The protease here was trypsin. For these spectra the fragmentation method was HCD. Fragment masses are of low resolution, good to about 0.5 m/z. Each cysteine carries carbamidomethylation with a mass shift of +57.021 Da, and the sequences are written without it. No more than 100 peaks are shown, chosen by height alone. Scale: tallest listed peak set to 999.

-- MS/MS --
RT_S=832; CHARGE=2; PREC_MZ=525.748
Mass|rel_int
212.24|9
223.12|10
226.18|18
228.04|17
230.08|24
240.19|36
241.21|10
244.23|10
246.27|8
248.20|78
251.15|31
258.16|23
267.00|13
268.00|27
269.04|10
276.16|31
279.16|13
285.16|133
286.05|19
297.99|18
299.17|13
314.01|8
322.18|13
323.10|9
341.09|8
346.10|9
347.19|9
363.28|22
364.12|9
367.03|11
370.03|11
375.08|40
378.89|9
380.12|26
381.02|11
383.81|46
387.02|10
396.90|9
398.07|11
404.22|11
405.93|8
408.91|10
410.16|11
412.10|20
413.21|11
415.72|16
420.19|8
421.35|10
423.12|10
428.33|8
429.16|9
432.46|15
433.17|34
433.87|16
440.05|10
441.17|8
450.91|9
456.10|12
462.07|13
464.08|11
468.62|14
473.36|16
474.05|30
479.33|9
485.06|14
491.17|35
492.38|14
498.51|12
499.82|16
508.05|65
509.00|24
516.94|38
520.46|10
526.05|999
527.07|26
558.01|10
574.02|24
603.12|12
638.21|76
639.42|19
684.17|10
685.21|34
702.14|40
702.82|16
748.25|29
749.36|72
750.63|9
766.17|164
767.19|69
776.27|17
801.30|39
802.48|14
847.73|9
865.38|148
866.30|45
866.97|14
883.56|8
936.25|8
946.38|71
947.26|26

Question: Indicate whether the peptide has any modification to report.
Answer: Yes, report oxidation on M5.

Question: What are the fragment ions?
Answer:
276.16	y2
363.28	y3
491.17	y4
638.21	y5
766.17	y6
383.81	y6(2+)
865.38	y7
433.17	y7(2+)
285.16	b3
413.21	b4
346.10	y3-NH3
748.25	y6-H2O
268.00	b3-NH3
516.94	p-H2O(2+)
767.19	y6+i
866.30	y7+i

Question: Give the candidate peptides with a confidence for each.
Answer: NAVQM(+15.99)QSEK
Est. probability: 0.99

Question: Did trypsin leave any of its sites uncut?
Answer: Count: 0.

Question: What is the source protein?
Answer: Stage III sporulation protein AH (spoIIIAH, P49785), residues 31 to 39.